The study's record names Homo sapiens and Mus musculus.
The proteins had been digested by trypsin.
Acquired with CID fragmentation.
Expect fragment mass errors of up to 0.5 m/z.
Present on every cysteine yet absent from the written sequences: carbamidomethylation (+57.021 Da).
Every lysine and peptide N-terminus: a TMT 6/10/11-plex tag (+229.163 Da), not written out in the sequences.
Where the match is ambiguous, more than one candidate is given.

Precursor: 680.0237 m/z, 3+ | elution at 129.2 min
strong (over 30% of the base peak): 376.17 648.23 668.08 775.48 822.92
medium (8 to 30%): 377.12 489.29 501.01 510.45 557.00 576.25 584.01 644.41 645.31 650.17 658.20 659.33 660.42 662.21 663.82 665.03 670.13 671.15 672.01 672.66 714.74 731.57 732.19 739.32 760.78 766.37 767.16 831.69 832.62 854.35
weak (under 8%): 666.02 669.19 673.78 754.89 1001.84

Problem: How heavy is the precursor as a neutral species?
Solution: From (m/z − 1.00728) × 3 we get 2037.049 Da.

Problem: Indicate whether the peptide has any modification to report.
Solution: None to report.

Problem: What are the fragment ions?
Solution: 376.17 -> y1, 489.29 -> y2, 576.25 -> y3, 739.32 -> y4, 854.35 -> y5, 732.19 -> b12++, 775.48 -> b13++, 831.69 -> b14++, 766.37 -> b13-H2O++, 822.92 -> b14-H2O++, 650.17 -> b4 or b11++, 377.12 -> y1 isotope

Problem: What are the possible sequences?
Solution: GFSEGAASTFDYSLK
How sure: almost certain
Alternative assignments: -